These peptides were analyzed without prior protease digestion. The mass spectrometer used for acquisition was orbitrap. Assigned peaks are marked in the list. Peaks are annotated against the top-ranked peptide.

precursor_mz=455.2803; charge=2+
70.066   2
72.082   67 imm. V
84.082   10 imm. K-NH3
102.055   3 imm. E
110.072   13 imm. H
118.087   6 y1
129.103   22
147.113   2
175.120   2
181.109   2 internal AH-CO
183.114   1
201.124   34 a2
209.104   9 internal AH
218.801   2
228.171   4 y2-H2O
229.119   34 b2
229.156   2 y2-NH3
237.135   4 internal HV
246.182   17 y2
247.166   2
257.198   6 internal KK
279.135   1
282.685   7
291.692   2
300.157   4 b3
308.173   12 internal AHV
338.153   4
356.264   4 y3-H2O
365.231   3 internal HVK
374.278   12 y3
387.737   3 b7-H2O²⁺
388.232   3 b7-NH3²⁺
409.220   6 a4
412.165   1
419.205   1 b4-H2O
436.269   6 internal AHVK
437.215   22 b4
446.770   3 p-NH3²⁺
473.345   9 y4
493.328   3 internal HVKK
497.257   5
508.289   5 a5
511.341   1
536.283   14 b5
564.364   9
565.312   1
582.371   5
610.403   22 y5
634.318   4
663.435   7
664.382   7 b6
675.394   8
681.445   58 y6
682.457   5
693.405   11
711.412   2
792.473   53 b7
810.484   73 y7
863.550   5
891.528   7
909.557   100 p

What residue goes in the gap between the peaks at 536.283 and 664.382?
Between the peaks lies a gap of 128.099, matching lysine (K), for which the residue mass is 128.095.

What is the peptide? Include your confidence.
#1 VEAHVKKV: 99%

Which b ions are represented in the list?
b2, b3, b4, b5, b6 and b7.

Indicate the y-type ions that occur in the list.
y1, y2, y3, y4, y5, y6 and y7.